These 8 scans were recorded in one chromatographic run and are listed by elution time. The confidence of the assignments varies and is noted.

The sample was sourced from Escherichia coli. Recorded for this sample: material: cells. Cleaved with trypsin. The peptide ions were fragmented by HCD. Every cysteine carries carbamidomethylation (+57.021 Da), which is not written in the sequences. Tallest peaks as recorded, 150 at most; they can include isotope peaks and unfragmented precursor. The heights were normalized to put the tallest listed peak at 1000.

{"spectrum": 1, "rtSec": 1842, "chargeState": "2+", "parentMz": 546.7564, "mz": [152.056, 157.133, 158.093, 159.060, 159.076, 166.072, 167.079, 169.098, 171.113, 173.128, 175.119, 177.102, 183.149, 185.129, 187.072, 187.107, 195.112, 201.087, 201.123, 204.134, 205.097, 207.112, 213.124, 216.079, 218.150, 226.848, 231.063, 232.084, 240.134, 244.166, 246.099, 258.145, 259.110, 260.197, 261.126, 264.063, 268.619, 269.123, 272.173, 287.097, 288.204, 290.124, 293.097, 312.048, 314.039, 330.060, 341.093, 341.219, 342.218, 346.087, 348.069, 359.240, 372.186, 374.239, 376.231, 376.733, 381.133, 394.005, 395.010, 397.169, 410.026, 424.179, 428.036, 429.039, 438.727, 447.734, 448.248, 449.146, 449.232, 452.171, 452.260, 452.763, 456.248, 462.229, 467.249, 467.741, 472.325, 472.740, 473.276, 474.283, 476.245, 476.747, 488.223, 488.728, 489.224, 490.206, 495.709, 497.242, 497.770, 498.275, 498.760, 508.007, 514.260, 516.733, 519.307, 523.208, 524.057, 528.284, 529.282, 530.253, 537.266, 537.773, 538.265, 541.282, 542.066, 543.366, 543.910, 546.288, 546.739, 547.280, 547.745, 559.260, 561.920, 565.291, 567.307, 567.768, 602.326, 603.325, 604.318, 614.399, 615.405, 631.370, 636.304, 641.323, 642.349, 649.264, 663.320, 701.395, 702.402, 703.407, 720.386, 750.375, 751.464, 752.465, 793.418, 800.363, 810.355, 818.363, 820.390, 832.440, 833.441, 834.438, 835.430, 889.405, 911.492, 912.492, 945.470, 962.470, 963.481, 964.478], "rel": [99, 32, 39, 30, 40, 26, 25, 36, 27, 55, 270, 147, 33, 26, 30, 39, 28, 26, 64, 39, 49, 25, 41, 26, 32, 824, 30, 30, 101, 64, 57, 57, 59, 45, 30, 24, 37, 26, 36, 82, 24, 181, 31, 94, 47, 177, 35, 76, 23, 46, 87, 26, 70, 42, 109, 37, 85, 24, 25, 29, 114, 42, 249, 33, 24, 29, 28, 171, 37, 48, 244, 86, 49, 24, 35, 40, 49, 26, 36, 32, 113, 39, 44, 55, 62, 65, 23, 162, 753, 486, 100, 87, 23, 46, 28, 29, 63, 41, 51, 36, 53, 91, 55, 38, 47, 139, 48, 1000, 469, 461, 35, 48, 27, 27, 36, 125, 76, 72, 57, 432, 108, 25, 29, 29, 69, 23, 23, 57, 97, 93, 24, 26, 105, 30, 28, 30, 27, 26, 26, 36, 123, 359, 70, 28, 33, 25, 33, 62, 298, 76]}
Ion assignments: 158.093 is y1-NH3 | 175.119 is y1 | 359.240 is y3 | 376.231 is y7^2 | 376.733 is y7^2 13C | 381.133 is b3-H3PO4 | 424.179 is b7^2 | 447.734 is y8-NH3^2 | 452.171 is b4-H3PO4 | 456.248 is y8^2 | 472.325 is y4 | 497.770 is precursor-H3PO4^2 | 498.275 is precursor-H3PO4^2 13C | 523.208 is b5-H3PO4 | 543.366 is y5 | 614.399 is y6 | 615.405 is y6 13C | 636.304 is b6-H3PO4 | 751.464 is y7 | 752.465 is y7 13C | 911.492 is y8 | 912.492 is y8 13C
Sequence: T[Phospho]CHAAIIAR
Assignment confidence: very strong

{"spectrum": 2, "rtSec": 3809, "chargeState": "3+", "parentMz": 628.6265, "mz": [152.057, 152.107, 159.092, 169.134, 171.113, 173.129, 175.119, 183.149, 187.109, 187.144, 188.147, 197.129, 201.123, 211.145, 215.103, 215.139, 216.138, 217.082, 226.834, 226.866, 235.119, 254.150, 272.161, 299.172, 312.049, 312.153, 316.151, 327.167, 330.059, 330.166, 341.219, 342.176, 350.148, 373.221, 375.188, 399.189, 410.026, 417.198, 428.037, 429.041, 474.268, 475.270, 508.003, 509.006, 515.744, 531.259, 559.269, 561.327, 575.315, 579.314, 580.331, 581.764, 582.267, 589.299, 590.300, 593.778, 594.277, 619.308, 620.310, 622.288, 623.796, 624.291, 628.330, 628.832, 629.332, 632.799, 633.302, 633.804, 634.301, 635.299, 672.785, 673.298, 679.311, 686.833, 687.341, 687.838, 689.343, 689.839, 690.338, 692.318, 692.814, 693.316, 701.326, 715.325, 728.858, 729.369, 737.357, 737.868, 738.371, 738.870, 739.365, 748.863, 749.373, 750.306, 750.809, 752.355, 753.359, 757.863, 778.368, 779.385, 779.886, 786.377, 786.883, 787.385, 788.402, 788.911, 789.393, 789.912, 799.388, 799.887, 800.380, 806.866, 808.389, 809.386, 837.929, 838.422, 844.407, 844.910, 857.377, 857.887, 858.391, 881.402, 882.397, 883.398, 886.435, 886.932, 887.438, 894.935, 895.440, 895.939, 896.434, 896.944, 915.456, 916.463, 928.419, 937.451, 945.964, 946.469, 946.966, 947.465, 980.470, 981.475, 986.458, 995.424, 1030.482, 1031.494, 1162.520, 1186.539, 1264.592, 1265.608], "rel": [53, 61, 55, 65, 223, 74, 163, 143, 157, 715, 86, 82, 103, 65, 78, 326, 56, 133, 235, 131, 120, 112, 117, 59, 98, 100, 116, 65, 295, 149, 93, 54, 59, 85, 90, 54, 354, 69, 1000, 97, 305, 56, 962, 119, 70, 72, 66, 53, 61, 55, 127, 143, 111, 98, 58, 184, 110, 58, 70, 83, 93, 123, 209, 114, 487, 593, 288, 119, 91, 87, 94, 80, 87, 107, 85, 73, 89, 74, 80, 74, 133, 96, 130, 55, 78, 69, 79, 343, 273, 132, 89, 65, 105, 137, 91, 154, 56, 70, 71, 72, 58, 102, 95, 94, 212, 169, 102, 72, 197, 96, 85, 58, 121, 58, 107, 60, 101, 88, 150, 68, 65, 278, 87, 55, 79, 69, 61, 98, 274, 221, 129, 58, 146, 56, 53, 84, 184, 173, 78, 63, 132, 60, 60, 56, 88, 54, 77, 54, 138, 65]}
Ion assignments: 171.113 is b2 | 175.119 is y1 | 254.150 is b3-H2O | 272.161 is b3 | 373.221 is y3 | 474.268 is y4 | 475.270 is y4 13C | 559.269 is y9^2 | 589.299 is y5 | 590.300 is y5 13C | 593.778 is y10-H3PO4^2 | 594.277 is y10-H3PO4^2 13C | 701.326 is y12-H3PO4^2 | 750.306 is y12^2 | 750.809 is y12^2 13C | 752.355 is y6 | 753.359 is y6 13C | 757.863 is y13-H3PO4^2 | 806.866 is y13^2 | 808.389 is y14-H3PO4^2 | 857.377 is y14^2 | 881.402 is y7 | 980.470 is y8 | 981.475 is y8 13C | 1186.539 is y10-H3PO4
Sequence: GITINTS[Phospho]HVEYDTPTR
Assignment confidence: strong
Not ruled out: GITINT[Phospho]SHVEYDTPTR - very weak
Same sequence; the site is what is uncertain.

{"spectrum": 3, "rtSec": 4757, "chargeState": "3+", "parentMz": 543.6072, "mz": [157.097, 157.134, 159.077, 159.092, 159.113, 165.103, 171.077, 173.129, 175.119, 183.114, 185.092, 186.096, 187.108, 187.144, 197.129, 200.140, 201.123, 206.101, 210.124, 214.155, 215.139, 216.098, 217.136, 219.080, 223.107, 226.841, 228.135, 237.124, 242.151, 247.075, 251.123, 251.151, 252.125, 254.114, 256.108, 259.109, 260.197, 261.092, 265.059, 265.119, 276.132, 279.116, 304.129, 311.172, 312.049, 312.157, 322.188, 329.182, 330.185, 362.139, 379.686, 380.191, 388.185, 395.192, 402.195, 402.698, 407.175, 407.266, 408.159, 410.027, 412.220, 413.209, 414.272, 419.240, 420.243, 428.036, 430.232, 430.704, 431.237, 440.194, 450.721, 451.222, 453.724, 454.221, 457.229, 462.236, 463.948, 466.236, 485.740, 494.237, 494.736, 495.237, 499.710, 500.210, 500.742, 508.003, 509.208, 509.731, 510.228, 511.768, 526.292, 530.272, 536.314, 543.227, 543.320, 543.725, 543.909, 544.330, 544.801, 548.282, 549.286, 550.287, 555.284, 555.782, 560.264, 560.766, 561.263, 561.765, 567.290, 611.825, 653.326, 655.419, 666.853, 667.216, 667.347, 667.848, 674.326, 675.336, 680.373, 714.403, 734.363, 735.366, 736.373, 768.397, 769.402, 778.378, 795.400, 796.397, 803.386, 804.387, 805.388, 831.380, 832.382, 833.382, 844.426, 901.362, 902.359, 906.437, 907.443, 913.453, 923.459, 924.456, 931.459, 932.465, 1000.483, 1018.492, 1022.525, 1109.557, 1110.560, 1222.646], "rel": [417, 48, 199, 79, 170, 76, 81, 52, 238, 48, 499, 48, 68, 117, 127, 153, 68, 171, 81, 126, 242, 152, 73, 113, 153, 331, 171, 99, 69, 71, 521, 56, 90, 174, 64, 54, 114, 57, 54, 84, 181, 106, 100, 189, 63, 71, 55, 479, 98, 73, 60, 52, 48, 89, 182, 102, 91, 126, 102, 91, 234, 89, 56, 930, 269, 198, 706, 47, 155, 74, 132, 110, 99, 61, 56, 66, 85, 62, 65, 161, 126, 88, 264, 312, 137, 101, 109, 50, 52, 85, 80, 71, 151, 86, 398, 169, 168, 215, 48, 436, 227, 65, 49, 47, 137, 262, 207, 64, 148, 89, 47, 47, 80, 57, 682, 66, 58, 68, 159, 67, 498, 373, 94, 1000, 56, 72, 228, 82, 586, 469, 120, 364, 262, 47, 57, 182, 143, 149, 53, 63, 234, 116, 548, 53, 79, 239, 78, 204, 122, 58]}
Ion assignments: 251.123 is a2 | 252.125 is a2 13C | 279.116 is b2 | 311.172 is int QLS-H2O | 329.182 is int QLS | 330.185 is int QLS 13C | 407.175 is b3 | 412.220 is y4-H2O | 413.209 is y4-NH3 | 430.232 is y4 | 431.237 is y4 13C | 453.724 is y8-NH3^2 | 454.221 is y8-NH3^2 13C | 462.236 is y8^2 | 494.237 is int QDIH | 495.237 is int QDIH 13C | 511.768 is y9^2 | 555.284 is y10^2 | 555.782 is y10^2 13C | 567.290 is y5 | 611.825 is y11^2 | 666.853 is y12-H2O^2 | 667.347 is y12-NH3^2 | 667.848 is y12-NH3^2 13C | 680.373 is y6 | 778.378 is y7-NH3 | 795.400 is y7 | 796.397 is y7 13C | 906.437 is y8-NH3 | 907.443 is y8-NH3 13C | 923.459 is y8 | 924.456 is y8 13C | 1022.525 is y9 | 1109.557 is y10 | 1110.560 is y10 13C | 1222.646 is y11
Sequence: MFQLSVQDIHPGEK
Assignment confidence: very strong

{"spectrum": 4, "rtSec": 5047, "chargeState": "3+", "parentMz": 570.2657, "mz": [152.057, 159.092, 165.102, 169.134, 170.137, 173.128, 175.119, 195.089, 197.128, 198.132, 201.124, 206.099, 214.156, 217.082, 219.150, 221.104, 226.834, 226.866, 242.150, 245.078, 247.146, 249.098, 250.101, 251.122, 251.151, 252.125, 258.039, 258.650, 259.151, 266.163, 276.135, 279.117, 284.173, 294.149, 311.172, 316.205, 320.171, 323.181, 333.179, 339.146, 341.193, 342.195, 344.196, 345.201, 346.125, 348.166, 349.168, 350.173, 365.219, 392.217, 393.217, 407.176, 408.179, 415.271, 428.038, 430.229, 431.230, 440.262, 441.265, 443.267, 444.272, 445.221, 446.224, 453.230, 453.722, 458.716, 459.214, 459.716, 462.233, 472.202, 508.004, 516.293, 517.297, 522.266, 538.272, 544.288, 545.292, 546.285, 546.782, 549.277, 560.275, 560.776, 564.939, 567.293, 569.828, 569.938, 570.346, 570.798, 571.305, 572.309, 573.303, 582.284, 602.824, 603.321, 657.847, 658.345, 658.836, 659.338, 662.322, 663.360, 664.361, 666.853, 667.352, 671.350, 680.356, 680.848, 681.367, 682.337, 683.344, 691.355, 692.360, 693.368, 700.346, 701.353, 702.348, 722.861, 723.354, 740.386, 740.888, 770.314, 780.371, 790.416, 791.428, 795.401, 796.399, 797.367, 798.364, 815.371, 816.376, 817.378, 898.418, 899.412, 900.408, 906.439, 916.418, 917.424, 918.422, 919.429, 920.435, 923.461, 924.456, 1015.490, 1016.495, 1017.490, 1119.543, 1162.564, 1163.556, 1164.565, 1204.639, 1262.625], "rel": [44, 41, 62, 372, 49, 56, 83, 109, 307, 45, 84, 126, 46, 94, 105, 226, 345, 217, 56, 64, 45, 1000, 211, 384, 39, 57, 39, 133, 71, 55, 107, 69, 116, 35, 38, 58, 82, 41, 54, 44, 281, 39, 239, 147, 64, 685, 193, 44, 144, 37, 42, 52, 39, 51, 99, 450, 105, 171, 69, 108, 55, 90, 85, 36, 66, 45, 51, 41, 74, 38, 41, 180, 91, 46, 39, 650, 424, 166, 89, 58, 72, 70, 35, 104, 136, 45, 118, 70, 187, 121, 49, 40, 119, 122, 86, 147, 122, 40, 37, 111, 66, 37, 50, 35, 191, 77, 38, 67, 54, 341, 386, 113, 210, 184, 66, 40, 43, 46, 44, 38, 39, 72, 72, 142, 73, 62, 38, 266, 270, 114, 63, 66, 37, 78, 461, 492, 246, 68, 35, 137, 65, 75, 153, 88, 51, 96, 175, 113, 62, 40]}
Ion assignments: 251.122 is a2 | 252.125 is a2 13C | 279.117 is b2 | 333.179 is y3 | 407.176 is b3 | 430.229 is y4 | 431.230 is y4 13C | 453.230 is y8-H2O^2 | 453.722 is y8-NH3^2 | 462.233 is y8^2 | 546.285 is y10-H3PO4^2 | 546.782 is y10-H3PO4^2 13C | 549.277 is y5-H2O | 567.293 is y5 | 602.824 is y11-H3PO4^2 | 603.321 is y11-H3PO4^2 13C | 666.853 is y12-H3PO4^2 | 667.352 is y12-H3PO4^2 13C | 740.386 is y13-H3PO4^2 | 740.888 is y13-H3PO4^2 13C | 780.371 is y13-H2O^2 | 795.401 is y7 | 796.399 is y7 13C | 906.439 is y8-NH3 | 923.461 is y8 | 1204.639 is y11-H3PO4
Sequence: MFQLS[Phospho]VQDIHPGEK
Assignment confidence: very strong

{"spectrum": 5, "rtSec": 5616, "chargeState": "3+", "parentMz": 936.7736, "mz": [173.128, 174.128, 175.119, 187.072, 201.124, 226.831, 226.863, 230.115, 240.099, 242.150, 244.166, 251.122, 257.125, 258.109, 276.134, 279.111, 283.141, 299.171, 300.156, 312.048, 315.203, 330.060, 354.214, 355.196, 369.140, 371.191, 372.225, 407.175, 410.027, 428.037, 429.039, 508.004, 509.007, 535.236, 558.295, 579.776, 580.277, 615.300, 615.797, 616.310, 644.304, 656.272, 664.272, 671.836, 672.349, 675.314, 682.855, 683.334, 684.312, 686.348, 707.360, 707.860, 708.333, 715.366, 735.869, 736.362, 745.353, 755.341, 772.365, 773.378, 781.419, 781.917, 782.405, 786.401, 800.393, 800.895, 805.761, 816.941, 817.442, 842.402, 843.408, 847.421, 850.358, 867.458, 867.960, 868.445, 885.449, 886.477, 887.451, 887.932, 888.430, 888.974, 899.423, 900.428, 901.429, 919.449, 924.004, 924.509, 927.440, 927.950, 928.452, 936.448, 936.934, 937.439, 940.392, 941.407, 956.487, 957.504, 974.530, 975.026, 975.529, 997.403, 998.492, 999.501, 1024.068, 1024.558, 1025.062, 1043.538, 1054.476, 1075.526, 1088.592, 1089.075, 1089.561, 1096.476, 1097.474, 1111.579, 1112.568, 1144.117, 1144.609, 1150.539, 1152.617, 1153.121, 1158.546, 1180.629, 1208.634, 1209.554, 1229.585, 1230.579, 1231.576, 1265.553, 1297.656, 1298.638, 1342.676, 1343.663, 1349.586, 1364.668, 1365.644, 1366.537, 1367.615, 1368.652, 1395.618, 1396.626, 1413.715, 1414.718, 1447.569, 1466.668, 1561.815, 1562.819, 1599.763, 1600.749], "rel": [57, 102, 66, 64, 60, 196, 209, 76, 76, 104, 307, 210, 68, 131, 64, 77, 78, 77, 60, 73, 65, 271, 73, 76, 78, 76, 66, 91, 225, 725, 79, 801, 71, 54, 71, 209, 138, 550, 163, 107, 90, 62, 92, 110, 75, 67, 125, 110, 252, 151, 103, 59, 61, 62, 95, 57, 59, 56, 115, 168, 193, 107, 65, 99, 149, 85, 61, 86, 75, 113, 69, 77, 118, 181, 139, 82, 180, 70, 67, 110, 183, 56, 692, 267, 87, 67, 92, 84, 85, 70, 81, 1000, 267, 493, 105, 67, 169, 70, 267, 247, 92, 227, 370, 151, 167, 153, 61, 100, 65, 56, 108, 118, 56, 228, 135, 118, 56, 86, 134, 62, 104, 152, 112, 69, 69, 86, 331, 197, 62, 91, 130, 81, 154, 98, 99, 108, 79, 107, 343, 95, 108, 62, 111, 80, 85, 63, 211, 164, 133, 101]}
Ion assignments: 240.099 is int AGE-H2O | 242.150 is int LAG | 244.166 is y2 | 258.109 is int AGE | 300.156 is int DAL | 354.214 is y3-H2O | 355.196 is y3-NH3 | 371.191 is int EQL | 372.225 is y3 | 558.295 is y5 | 579.776 is b10^2 | 580.277 is b10^2 13C | 616.310 is a5 | 644.304 is b5 | 671.836 is b12^2 | 686.348 is y7 | 707.360 is b13^2 | 707.860 is b13^2 13C | 735.869 is b14^2 | 755.341 is b6-NH3 | 772.365 is b6 | 773.378 is y8 | 800.393 is b15^2 | 800.895 is b15^2 13C | 842.402 is y9-H3PO4 | 843.408 is y9-H3PO4 13C | 885.449 is b7 | 899.423 is y10-H3PO4 | 900.428 is y10-H3PO4 13C | 901.429 is y10-H3PO4 13C2 | 940.392 is y9 | 956.487 is b8 | 997.403 is y10 | 998.492 is y11-H3PO4 | 999.501 is y11-H3PO4 13C | 1096.476 is y11 | 1097.474 is y11 13C | 1111.579 is y12-H3PO4 | 1158.546 is b10 | 1209.554 is y12 | 1229.585 is b11 | 1230.579 is b11 13C | 1231.576 is b11 13C2 | 1297.656 is y14-H3PO4 | 1342.676 is b12 | 1395.618 is y14 | 1396.626 is y14 13C | 1413.715 is b13 | 1414.718 is b13 13C | 1466.668 is y15 | 1599.763 is b15
Sequence: LTHYEQLASDALAGEIVGS[Phospho]SAGGEQPK
Assignment confidence: strong

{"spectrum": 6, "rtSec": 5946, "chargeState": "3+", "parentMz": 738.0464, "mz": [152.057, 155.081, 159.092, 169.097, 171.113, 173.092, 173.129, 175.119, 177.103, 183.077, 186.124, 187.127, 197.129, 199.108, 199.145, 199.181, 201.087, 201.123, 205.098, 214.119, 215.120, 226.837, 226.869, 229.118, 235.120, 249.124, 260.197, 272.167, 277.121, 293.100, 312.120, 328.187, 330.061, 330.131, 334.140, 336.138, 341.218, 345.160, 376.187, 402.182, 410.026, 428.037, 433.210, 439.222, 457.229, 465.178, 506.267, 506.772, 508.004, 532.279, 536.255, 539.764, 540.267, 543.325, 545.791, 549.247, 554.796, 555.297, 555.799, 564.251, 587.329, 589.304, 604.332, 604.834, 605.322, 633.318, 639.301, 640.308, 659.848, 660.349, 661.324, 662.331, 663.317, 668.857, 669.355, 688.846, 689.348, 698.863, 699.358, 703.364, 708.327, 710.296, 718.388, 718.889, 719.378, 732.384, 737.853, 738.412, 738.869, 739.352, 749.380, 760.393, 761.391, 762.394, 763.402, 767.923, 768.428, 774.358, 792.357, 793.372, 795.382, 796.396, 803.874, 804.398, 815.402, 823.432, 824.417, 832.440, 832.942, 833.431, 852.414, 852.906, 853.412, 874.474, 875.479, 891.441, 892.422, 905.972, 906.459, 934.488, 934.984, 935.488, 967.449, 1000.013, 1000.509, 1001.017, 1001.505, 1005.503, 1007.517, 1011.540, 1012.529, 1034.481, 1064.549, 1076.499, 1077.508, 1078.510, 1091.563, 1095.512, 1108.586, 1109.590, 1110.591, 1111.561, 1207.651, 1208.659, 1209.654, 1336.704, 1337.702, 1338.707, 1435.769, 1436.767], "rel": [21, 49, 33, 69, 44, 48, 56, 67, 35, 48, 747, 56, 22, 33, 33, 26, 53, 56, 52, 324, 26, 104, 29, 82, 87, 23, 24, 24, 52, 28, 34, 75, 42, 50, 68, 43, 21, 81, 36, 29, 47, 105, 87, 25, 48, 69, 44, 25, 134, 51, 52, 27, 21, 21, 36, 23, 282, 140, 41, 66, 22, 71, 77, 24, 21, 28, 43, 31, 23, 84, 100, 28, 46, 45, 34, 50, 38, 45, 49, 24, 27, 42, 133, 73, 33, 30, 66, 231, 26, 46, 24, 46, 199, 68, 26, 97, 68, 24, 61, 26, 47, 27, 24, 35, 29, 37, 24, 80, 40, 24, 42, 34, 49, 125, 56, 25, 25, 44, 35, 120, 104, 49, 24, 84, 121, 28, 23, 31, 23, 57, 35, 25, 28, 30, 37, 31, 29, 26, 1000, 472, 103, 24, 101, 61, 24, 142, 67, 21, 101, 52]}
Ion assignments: 155.081 is int TA-H2O | 173.092 is int TA | 175.119 is y1 | 177.103 is int GF-CO | 186.124 is a2 | 187.127 is a2 13C | 197.129 is int VP | 199.145 is int VV | 201.123 is int EV-CO | 205.098 is int GF | 214.119 is b2 | 215.120 is b2 13C | 229.118 is int EV | 235.120 is int PH | 249.124 is int FE-CO | 277.121 is int FE | 328.187 is int EVV | 334.140 is int GFE | 336.138 is int MGF | 345.160 is b3 | 376.187 is int FEV | 402.182 is b4 | 433.210 is int GFEV | 457.229 is int EVVE | 465.178 is int MGFE | 506.267 is y11^2 | 506.772 is y11^2 13C | 532.279 is y6 | 545.791 is y12-H2O^2 | 549.247 is b5 | 554.796 is y12^2 | 555.297 is y12^2 13C | 555.799 is y12^2 13C2 | 589.304 is y7 | 604.332 is y13^2 | 604.834 is y13^2 13C | 659.848 is y14-H2O^2 | 660.349 is y8 | 661.324 is b12-NH3^2 | 668.857 is y14^2 | 669.355 is y14^2 13C | 718.388 is y15^2 | 718.889 is y15^2 13C | 761.391 is y9 | 762.394 is y9 13C | 763.402 is y9 13C2 | 767.923 is y16^2 | 768.428 is y16^2 13C | 823.432 is y17-H2O^2 | 832.440 is y17^2 | 832.942 is y17^2 13C | 874.474 is y10 | 875.479 is y10 13C | 905.972 is y18^2 | 934.488 is y19^2 | 934.984 is y19^2 13C | 935.488 is y19^2 13C2 | 1000.013 is y20^2 | 1000.509 is y20^2 13C | 1001.017 is y20^2 13C2 | 1011.540 is y11 | 1091.563 is y12-NH3 | 1108.586 is y12 | 1109.590 is y12 13C | 1110.591 is y12 13C2 | 1207.651 is y13 | 1208.659 is y13 13C | 1209.654 is y13 13C2 | 1336.704 is y14 | 1337.702 is y14 13C | 1338.707 is y14 13C2 | 1435.769 is y15 | 1436.767 is y15 13C
Sequence: NVMGFEVVEVPHLTAGGAGTAR
Assignment confidence: very strong

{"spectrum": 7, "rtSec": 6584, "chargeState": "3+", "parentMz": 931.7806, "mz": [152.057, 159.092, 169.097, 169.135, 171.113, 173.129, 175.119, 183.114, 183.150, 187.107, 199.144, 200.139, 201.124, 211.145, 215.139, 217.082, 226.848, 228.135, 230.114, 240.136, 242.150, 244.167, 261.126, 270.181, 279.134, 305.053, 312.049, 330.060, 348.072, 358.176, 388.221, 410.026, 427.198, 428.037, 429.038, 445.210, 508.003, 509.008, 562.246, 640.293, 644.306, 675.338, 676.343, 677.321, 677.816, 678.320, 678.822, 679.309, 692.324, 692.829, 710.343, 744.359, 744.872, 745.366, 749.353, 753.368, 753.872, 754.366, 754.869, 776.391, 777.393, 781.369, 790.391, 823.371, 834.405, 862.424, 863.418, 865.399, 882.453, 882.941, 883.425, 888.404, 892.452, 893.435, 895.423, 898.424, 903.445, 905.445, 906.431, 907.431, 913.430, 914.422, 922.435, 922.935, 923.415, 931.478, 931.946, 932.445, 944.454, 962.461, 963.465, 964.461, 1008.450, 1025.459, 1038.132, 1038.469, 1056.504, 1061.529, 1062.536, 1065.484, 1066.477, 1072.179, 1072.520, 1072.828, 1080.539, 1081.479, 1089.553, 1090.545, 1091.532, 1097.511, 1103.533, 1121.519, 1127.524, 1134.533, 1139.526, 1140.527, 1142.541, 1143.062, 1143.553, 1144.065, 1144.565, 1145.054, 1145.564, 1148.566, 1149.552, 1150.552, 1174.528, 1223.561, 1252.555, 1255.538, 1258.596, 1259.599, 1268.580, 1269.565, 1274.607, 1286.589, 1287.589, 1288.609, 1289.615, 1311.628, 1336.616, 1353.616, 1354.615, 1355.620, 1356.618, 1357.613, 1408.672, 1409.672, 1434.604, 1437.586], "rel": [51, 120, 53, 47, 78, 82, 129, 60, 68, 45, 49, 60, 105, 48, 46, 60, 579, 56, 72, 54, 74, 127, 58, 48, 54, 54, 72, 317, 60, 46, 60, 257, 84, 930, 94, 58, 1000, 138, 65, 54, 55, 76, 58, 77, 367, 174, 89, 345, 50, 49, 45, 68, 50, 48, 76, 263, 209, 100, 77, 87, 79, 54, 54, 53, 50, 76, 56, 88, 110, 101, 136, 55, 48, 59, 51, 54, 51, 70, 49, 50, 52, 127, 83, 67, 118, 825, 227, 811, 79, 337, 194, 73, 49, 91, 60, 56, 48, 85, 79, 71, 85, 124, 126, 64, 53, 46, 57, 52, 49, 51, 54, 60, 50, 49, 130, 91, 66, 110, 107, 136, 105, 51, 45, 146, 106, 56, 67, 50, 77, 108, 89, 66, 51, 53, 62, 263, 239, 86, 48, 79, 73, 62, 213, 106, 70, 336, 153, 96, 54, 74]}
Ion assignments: no ion series assigned
Sequence: unassigned
Some peaks fit a peptide that may have been co-isolated: TDTFLFHYNFPPYSVGETGMVGSPK (3+, m/z 931.11): 217.082 is b2 | 244.167 is y2 | 388.221 is y4 | 905.445 is y9 | 962.461 is y10 | 1061.529 is y11 | 1148.566 is y12 | 1286.589 is b10 | 1311.628 is y13 | 1408.672 is y14

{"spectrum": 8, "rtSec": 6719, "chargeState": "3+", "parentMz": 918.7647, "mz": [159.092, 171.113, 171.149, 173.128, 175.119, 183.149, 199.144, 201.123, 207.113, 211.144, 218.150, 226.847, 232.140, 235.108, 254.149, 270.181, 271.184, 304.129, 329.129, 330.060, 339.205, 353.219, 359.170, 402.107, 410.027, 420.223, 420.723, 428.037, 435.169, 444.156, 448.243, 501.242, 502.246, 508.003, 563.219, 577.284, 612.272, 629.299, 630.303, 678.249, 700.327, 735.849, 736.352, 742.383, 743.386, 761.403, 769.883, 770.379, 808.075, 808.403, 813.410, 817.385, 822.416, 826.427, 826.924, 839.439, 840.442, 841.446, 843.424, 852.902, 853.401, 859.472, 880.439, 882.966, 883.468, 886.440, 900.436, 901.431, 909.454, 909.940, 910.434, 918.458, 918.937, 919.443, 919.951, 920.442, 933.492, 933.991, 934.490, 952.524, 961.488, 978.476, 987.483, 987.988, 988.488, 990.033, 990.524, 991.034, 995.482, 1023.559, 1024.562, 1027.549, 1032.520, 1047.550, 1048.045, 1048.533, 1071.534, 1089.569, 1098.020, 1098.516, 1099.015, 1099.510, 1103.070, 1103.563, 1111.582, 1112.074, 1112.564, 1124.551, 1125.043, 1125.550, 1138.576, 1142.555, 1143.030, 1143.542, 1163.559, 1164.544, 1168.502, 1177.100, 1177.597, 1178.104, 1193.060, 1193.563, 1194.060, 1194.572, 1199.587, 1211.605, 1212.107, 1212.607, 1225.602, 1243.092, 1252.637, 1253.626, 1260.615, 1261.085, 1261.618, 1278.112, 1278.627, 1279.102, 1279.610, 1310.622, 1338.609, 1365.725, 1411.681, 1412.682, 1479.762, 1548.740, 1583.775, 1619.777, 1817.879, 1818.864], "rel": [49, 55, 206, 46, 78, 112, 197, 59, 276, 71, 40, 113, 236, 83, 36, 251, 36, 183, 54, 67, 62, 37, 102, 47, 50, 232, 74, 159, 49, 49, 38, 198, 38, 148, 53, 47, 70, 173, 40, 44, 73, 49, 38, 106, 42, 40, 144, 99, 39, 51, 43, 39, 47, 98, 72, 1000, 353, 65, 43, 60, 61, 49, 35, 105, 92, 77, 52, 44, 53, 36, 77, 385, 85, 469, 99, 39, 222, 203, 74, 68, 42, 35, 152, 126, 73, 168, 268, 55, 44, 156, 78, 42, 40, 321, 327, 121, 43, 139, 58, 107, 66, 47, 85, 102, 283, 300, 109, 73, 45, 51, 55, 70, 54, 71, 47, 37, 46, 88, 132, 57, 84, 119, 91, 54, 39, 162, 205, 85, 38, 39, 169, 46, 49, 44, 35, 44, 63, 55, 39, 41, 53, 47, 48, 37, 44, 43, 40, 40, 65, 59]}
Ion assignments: 171.149 is a2 | 199.144 is b2 | 201.123 is y2-NH3 | 218.150 is y2 | 270.181 is b3 | 271.184 is b3 13C | 448.243 is y4 | 577.284 is y5 | 761.403 is y7 | 961.488 is y9 | 978.476 is y19-H2O^2 | 987.483 is y19^2 | 987.988 is y19^2 13C | 988.488 is y19^2 13C2 | 1032.520 is y10 | 1163.559 is y11 | 1310.622 is y12 | 1411.681 is y13 | 1412.682 is y13 13C | 1548.740 is y14 | 1619.777 is y15
Sequence: VVAVT[Phospho]ACPTGVAHTFMAAEAIETEAK
Assignment confidence: strong